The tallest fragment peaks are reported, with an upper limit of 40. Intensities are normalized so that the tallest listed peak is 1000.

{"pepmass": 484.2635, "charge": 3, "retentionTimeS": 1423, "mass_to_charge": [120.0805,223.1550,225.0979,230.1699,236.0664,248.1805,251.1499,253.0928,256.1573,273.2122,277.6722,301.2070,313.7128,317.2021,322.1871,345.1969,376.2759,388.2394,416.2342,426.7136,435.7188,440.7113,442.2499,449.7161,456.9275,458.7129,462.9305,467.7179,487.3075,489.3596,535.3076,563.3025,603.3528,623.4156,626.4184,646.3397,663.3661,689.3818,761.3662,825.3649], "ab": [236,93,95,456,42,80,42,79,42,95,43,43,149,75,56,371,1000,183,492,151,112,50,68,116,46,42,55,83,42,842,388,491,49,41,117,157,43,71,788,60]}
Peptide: (tmt)-DAFM(ox)DHLK(tmt)
How sure: high
Formula: C59[13C]8H105N13[15N]2O18S
Error: -0.4 ppm
Bonds covered: 6 of 7
What each peak is: immonium F 120.0805 | internal-HL-CO 223.1550 | internal-DH-CO 225.0979 | whole tag 230.1699 | internal-HL 251.1499 | internal-DH 253.0928 | y3++ 313.7128 | a1+ 317.2021 | b1+ 345.1969 | y1+ 376.2759 | a2+ 388.2394 | b2+ 416.2342 | prec-CH4SO+++ 462.9305 | y2+ 489.3596 | a3+ 535.3076 | b3+ 563.3025 | y3+ 626.4184 | b4-CH4SO+ 646.3397 | b5-CH4SO+ 761.3662 | b5+ 825.3649

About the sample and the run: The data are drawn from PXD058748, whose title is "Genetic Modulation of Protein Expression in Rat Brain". Organism(s): Rattus norvegicus. Sample details: material: whole brain. Protease used: trypsin. Instrument: Orbitrap Fusion, HCD.